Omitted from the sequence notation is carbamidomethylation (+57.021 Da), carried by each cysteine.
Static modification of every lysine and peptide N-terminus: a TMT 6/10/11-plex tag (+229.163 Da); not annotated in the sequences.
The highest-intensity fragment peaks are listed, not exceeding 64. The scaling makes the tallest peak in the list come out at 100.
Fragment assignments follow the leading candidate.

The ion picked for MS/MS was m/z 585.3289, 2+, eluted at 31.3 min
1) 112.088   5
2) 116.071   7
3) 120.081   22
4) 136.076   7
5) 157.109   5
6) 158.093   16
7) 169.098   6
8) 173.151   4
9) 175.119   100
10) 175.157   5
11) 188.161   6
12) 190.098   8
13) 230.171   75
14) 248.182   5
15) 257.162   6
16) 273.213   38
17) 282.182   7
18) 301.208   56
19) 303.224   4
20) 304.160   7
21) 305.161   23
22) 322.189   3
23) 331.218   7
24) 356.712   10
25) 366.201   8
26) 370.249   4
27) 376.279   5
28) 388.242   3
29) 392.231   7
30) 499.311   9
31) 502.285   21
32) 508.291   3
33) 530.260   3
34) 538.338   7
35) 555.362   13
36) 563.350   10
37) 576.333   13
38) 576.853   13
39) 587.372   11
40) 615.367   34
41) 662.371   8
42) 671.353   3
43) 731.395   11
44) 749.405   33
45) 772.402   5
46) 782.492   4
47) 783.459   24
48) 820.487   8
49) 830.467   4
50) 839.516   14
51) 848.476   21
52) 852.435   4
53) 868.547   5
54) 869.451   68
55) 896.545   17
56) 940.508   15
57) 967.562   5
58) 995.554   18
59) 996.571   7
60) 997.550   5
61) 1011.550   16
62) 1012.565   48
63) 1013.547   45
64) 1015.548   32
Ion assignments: 175.119: y1 +R, 322.189: y2 +F, 508.291: y4 +SV, 671.353: y5 +Y, 772.402: y6 +T, 869.451: y7 +P, 301.208: b1 +A, 499.311: b3 +PT, 662.371: b4 +Y, 749.405: b5 +S, 848.476: b6 +V, 995.554: b7 +F, 157.109: y1-H2O, 158.093: y1-NH3, 305.161: y2-NH3, 852.435: y7-NH3, 731.395: b5-H2O, 830.467: b6-H2O, 273.213: a1, 576.333: precursor-H2O^2+, 112.088: immonium R-NH3, 120.081: immonium F, 136.076: immonium Y, 230.171: cleaved tag
Putative peptide: APTYSVFR
Match probability: 0.99
Molecular formula: C52[13C]4H85N12[15N]O14
Precursor mass error: -0.9 ppm
Matched intensity: 54%
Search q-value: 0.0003
Source protein: Disks large-associated protein 3 (Dlgap3, Q6PFD5)
Residues: 720-727
Organism: Mus musculus

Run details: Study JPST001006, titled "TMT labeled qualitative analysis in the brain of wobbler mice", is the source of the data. Sample species: Mus musculus. The proteins were cleaved with trypsin. The mass spectrometer used for acquisition was Q Exactive.